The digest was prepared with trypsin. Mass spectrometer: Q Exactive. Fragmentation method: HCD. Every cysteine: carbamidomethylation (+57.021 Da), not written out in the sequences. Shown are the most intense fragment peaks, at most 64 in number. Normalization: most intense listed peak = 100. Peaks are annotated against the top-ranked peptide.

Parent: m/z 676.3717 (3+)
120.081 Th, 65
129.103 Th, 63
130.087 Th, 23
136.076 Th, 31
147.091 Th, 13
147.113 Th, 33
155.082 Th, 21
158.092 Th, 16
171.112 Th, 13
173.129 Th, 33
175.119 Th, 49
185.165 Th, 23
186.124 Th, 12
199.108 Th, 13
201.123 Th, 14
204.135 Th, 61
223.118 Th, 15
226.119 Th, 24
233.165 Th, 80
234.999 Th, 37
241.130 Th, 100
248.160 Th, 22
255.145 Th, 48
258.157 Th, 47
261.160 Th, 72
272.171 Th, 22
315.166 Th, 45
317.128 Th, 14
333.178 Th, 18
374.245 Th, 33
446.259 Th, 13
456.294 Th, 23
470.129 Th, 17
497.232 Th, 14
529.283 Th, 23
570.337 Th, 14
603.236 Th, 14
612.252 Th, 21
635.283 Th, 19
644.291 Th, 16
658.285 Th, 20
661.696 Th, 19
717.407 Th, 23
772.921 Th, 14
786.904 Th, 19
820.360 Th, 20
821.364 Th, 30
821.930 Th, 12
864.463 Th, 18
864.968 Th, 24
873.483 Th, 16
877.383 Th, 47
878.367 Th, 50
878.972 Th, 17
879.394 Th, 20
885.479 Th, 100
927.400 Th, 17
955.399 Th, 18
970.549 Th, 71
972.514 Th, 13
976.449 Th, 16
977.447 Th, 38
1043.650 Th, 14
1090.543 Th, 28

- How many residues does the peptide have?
  18 residues long.

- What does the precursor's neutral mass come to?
  With 1.00728 as the proton mass, (m/z − 1.00728) × 3 = 2026.093 Da.

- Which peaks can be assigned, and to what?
  m/z 120.081: imm. F
m/z 158.092: y1-NH3
m/z 175.119: y1
m/z 241.130: b2-NH3
m/z 255.145: y2-NH3
m/z 258.157: b2
m/z 272.171: y2
m/z 456.294: y4
m/z 529.283: b9^2
m/z 570.337: y5
m/z 717.407: y6
m/z 772.921: y14^2
m/z 821.930: b15^2
m/z 885.479: y16^2
m/z 970.549: y9

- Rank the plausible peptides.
  TRPQMSTVRPGVFNALPR, probability 99%

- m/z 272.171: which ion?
  Ion y2 is the peak at m/z 272.171: the last 2 residues (PR), charge 1+.